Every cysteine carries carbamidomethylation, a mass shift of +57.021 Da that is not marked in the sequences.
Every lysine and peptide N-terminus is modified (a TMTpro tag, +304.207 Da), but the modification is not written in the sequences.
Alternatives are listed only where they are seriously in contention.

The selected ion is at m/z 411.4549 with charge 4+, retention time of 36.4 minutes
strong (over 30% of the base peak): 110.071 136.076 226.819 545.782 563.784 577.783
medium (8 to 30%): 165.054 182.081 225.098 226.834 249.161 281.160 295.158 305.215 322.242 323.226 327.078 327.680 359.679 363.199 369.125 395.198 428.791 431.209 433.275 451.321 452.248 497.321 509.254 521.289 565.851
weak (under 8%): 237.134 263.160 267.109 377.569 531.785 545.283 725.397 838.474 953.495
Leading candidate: M(ox)HEALN(deam)HHVAY (0.95)
Mods: oxidation on M1 and deamidation on N6; Matched intensity: 46%; Backbone bonds with an ion: 8 of 10; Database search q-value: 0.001; Protein: Putative molybdopterin oxidoreductase (Bd1612, Q6MML5); Protein positions: 390-400; Organism: Bdellovibrio bacteriovorus; Neutral mass: 1641.790 Da
Annotation: [(110.071, "H immonium"), (136.076, "Y immonium"), (182.081, "y1"), (237.134, "internal HV"), (267.109, "internal HE"), (295.158, "b2++"), (305.215, "intact tag"), (359.679, "b3++"), (395.198, "b4++"), (431.209, "b8+++"), (452.248, "b1"), (509.254, "b6++"), (577.783, "b7++"), (838.474, "b5-CH4SO"), (953.495, "b6-CH4SO")]

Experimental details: Digestion protease: trypsin. The experiment used Orbitrap Fusion Lumos as its mass spectrometer.